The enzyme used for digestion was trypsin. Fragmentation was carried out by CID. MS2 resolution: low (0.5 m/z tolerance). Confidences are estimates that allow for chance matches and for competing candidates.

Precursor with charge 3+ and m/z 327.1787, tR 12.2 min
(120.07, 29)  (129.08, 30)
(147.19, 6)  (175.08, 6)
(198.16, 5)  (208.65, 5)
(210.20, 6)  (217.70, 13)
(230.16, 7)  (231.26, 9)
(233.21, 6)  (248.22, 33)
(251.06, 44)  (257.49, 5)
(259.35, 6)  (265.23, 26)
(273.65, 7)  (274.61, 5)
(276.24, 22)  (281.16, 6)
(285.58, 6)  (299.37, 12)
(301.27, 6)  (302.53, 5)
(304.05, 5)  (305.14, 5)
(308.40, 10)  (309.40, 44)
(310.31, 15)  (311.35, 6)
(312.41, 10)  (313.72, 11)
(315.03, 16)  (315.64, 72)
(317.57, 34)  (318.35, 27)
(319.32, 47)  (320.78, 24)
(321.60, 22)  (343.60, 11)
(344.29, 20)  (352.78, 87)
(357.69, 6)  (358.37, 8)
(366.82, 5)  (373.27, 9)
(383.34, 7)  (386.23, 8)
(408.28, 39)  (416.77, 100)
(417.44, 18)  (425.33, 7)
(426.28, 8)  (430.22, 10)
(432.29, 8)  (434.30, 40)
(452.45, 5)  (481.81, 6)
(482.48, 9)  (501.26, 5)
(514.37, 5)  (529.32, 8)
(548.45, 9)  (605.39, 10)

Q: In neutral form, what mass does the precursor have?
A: 978.514 Da, calculated as (m/z − 1.00728) × 3.

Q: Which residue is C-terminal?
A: Lysine (K).

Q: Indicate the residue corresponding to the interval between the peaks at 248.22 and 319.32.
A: The gap is 71.10, which matches alanine (A), residue mass 71.04.

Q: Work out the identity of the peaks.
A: 147.19: y1 +K, 248.22: y2 +T, 319.32: y3 +A, 434.30: y4 +D, 217.70: y4++, 548.45: y5 +N, 605.39: y6 +G, 352.78: y7++ +V, 416.77: y8++ +K, 276.24: b2 +FK, 432.29: b4 +VG, 366.82: b7++ +NDA, 129.08: y1-H2O, 230.16: y2-H2O, 231.26: y2-NH3, 301.27: y3-H2O, 120.07: Imm-F

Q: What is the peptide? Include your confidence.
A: FKVGNDATK [very high]